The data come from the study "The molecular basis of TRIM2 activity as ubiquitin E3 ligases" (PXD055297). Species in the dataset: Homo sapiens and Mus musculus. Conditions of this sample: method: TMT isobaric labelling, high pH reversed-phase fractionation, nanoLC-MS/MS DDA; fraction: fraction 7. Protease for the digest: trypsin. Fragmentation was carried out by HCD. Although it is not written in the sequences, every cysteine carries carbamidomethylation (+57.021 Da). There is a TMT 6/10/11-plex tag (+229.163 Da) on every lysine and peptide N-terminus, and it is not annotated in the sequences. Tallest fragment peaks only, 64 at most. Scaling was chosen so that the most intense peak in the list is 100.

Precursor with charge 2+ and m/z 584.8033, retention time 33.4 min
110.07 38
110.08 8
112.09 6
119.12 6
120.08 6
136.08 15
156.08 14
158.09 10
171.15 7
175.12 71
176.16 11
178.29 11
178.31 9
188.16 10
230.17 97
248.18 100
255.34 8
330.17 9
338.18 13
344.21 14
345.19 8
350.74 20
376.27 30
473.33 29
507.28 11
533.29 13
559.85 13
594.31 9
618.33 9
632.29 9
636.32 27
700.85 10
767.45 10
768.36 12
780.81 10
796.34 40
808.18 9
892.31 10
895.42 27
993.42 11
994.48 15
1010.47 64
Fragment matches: 112.09 (immonium R-NH3), 136.08 (immonium Y), 158.09 (y(1)-NH3+), 175.12 (y(1)+), 230.17 (intact tag), 344.21 (b(1)+), 507.28 (b(2)+), 533.29 (y(4)+), 636.32 (b(3)+), 768.36 (a(4)+), 796.34 (b(4)+), 895.42 (b(5)+), 994.48 (b(6)+)
Proposed peptide: NYECVVR
Match confidence: 0.98
Modifications: only the fixed ones
Calculated monoisotopic mass: 1167.5909 Da
Intensity explained: 42%
Backbone bonds with an ion: 6 of 6
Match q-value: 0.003
Neutral mass: 1167.592 Da
Order not fixed by the main ion series: none